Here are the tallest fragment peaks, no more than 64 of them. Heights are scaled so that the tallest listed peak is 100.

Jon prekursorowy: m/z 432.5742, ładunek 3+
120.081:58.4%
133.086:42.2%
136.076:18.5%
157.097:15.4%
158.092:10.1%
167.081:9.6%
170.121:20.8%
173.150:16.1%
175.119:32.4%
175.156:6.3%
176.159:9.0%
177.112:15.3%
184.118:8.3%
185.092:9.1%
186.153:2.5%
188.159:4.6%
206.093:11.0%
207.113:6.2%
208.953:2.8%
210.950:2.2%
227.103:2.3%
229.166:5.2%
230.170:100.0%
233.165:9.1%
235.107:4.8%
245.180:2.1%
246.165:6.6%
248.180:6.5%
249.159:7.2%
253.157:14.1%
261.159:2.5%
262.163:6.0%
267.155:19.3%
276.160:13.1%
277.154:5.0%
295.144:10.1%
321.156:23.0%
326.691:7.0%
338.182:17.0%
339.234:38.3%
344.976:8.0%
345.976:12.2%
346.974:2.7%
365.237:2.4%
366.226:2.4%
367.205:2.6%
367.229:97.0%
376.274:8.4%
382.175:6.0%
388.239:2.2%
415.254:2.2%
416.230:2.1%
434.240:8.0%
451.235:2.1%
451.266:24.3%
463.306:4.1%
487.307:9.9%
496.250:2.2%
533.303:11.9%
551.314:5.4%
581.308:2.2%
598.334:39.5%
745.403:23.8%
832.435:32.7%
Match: (tmt)-HPSFFLYR
Confidence: 99%
Calculated monoisotopic mass: 1294.7025 Da
Precursor error: -1.4 ppm
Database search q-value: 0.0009
Peak annotations: 175.12: y1 | 338.18: y2 | 451.27: y3 | 598.33: y4 | 745.40: y5 | 832.44: y6 | 367.23: b1 | 184.12: b1++ | 551.31: b3 | 276.16: b3++ | 158.09: y1-NH3 | 321.16: y2-NH3 | 434.24: y3-NH3 | 581.31: y4-NH3 | 533.30: b3-H2O | 267.16: b3-H2O++ | 339.23: a1 | 157.10: internal PS-CO | 167.08: internal PS-H2O | 185.09: internal PS | 207.11: internal SF-CO | 233.17: internal FL-CO | 235.11: internal SF | 249.16: internal LY-CO | 261.16: internal FL | 277.15: internal LY | 295.14: internal FF | 382.18: internal SFF | 120.08: imm(F) | 136.08: imm(Y) | 230.17: intact tag

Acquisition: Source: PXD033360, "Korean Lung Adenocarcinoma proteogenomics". Source organism: Homo sapiens. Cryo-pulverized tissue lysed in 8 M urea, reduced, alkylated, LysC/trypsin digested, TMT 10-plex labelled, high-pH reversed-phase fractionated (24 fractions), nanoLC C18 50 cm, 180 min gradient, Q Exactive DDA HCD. Experimental condition: material: lung tissue; clinical group: never-smoker lung adenocarcinoma without EGFR or ALK alteration; extract: tryptic peptides, high-pH reversed-phase fraction, global proteome; fraction: 12. Cleaved with trypsin. MS2 spectra: HCD, acquired on Q Exactive.